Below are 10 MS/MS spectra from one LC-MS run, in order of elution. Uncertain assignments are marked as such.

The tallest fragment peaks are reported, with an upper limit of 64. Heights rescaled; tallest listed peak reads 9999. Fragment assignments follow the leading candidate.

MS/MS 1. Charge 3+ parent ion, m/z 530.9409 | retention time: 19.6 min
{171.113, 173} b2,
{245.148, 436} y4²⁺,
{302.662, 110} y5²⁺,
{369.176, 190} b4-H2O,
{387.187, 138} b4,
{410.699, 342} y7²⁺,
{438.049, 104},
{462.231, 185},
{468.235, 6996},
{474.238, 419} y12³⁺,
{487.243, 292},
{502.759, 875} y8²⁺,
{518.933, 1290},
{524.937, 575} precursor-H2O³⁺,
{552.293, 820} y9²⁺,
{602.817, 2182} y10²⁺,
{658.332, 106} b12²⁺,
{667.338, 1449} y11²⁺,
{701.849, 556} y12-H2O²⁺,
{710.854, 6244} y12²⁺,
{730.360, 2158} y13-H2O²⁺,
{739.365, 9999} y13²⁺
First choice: IGSETVK(prop)SEDGRTR [0.90]

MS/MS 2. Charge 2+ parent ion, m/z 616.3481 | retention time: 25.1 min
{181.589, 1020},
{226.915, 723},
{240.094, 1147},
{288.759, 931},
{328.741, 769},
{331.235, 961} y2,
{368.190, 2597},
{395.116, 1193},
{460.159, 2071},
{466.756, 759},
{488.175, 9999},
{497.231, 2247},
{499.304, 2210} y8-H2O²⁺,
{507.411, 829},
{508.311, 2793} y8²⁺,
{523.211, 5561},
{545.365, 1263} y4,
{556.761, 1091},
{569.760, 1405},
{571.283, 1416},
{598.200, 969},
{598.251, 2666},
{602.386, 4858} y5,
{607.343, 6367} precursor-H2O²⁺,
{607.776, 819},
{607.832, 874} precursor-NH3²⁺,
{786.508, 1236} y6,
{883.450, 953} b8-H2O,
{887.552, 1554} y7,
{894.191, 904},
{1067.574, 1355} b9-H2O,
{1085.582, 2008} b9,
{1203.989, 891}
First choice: SEQTK(prop)GTLK(prop)K [0.75]; else SEQTK(prop)GTLKK(prop) [0.10]
The peaks do not settle the modification site.

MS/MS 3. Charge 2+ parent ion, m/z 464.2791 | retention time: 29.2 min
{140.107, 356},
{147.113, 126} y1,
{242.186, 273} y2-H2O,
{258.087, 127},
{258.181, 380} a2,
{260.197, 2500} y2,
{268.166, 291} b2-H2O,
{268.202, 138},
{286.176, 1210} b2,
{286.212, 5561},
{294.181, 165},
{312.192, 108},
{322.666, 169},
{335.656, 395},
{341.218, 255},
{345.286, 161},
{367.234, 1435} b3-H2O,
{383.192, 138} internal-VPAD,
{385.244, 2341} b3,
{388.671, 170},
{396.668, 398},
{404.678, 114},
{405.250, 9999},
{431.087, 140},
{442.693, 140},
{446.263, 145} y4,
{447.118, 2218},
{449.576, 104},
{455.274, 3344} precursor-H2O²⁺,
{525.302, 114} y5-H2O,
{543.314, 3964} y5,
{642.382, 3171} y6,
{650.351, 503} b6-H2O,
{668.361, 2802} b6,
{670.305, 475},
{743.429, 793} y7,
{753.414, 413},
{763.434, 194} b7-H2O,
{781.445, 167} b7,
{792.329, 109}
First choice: K(prop)TVPADLK [0.65]; else (prop)-KTVPADLK [0.20]
The peaks do not settle the modification site.

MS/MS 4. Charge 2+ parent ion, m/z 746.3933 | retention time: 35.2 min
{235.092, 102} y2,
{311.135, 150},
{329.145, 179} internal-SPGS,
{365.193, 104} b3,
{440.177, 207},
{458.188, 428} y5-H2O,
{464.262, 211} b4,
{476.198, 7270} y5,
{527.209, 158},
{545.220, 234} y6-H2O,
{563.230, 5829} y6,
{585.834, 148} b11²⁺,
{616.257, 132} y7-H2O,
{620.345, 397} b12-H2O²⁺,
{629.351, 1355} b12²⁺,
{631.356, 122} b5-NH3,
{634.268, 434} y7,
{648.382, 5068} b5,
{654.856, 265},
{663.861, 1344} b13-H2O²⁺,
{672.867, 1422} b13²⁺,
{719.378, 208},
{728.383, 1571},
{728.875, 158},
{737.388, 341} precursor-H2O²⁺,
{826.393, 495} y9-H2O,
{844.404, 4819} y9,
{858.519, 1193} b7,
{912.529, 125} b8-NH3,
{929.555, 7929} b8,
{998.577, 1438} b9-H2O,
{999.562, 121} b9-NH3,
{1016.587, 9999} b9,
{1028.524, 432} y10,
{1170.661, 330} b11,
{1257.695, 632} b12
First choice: LNHVK(prop)PLASPGSSE [0.90]

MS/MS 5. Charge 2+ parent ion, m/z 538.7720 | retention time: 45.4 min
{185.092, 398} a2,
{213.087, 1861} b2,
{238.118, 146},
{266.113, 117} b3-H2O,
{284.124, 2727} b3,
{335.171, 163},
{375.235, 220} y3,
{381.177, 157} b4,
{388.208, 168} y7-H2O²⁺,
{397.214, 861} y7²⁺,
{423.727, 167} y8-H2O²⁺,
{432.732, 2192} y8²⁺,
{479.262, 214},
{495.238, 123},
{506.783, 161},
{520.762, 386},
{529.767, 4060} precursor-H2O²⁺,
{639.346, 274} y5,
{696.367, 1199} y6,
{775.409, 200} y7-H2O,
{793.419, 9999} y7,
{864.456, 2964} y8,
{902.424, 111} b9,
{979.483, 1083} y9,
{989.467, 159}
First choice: PDAPGTYTVR [0.99]

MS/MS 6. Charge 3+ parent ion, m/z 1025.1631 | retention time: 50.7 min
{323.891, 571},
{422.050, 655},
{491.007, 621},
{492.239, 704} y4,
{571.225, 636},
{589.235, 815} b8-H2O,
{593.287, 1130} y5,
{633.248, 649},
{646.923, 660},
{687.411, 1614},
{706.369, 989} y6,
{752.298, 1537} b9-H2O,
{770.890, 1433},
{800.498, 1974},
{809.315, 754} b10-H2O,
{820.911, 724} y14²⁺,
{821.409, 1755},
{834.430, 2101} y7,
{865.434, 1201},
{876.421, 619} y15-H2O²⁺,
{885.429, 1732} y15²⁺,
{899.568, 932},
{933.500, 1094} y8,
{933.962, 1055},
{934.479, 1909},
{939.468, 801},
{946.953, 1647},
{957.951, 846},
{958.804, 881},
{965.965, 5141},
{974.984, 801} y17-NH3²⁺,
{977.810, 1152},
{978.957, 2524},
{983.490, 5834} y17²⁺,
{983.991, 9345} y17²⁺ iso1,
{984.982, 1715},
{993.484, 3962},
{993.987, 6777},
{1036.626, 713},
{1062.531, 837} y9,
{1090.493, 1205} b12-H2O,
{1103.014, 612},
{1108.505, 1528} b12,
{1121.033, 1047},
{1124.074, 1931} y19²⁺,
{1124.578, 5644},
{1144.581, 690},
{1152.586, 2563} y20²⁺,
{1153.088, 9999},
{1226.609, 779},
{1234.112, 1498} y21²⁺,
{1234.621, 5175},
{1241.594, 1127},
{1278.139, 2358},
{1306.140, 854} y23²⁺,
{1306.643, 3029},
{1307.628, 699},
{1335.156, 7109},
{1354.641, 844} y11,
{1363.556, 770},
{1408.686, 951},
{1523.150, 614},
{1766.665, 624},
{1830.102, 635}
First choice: GSGGFGGSYGPK(prop)PVETGKEYEVQITETSR [0.90]

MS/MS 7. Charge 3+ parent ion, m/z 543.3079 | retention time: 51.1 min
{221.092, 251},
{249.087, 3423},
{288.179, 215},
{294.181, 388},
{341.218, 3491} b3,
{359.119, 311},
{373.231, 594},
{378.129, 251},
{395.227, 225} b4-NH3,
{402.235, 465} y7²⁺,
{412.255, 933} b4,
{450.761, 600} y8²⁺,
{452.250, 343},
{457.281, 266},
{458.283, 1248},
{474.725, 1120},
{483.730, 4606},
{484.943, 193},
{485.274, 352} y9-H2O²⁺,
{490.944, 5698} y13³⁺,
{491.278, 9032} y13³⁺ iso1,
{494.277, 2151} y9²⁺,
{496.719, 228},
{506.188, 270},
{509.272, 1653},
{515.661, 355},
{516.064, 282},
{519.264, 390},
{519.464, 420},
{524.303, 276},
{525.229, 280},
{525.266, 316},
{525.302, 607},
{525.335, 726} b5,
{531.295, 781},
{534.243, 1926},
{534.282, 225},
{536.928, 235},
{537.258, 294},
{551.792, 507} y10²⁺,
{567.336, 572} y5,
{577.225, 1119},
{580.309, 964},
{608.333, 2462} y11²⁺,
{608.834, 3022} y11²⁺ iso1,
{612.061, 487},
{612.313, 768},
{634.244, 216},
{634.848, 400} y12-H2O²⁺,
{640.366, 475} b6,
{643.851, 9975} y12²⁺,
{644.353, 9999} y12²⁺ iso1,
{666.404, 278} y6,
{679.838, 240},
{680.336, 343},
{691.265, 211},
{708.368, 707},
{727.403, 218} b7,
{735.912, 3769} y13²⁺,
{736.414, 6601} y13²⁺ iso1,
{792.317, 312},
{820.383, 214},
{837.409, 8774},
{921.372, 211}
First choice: GVK(prop)ALDSPHVGHVVR picked at isotope +1 [0.90]

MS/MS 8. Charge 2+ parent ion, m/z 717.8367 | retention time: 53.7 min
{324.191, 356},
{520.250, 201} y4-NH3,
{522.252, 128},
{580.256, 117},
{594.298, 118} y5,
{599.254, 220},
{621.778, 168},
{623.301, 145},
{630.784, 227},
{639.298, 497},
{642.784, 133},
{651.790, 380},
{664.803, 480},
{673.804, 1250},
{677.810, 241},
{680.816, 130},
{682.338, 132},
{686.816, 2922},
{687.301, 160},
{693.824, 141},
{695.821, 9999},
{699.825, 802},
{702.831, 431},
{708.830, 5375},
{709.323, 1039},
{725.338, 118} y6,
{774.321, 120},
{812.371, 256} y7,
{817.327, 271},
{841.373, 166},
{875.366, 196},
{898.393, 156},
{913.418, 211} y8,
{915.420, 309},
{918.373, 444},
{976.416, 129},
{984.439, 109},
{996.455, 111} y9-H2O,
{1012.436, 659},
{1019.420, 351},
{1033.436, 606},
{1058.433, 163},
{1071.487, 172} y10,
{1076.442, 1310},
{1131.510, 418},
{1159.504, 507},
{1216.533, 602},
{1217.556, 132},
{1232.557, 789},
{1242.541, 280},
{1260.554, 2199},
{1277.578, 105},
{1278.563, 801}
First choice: MTKGTTSMGNFTR picked at isotope +3 [0.85]

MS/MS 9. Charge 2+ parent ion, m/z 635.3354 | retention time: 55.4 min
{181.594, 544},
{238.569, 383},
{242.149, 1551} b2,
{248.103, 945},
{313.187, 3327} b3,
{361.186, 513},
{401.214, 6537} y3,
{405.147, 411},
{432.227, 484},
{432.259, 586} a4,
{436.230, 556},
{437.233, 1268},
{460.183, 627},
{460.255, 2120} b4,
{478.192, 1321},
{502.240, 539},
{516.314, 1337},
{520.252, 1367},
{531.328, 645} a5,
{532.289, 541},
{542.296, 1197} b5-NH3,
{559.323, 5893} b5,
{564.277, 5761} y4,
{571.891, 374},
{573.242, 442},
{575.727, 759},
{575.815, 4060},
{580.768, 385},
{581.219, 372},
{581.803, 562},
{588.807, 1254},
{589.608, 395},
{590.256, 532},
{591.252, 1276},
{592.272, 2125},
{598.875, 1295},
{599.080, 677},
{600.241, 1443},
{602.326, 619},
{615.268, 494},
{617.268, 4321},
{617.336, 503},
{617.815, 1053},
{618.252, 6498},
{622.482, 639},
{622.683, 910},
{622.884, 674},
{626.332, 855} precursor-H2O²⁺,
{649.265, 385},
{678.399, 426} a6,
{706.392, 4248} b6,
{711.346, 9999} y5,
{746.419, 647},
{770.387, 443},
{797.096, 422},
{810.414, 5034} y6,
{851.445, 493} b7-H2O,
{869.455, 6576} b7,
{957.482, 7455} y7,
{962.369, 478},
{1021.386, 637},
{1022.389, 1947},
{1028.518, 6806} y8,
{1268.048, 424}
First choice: GK(prop)AFVFYPER [0.80]

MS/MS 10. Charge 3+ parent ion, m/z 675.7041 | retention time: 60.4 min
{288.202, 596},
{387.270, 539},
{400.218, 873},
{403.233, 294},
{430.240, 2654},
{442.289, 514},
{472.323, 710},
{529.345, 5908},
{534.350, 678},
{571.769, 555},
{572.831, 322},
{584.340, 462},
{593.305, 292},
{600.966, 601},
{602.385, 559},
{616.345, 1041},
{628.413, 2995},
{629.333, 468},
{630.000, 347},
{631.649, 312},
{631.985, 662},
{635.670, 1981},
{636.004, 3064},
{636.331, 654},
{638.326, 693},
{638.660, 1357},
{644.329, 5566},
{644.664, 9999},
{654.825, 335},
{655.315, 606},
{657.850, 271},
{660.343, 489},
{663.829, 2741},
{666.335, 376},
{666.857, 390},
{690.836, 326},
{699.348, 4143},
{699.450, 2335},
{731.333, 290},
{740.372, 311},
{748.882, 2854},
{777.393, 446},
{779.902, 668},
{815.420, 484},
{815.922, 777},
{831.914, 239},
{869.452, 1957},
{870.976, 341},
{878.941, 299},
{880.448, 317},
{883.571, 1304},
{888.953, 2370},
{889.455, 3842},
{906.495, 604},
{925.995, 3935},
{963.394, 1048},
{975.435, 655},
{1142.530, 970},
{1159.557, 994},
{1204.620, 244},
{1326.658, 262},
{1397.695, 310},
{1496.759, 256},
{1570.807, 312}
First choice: unassigned

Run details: Nuclei isolation, acid (HCl or H2SO4) histone extraction, TCA precipitation; propionic anhydride derivatization, trypsin digestion, phenyl isocyanate derivatization; EASY-nLC 1000, 50 cm C18, 90 min gradient, Orbitrap Fusion Lumos, positive DDA with CID and HCD. Enzyme used for proteolysis: trypsin. Fragmentation by CID; spectra measured on Orbitrap Fusion Lumos.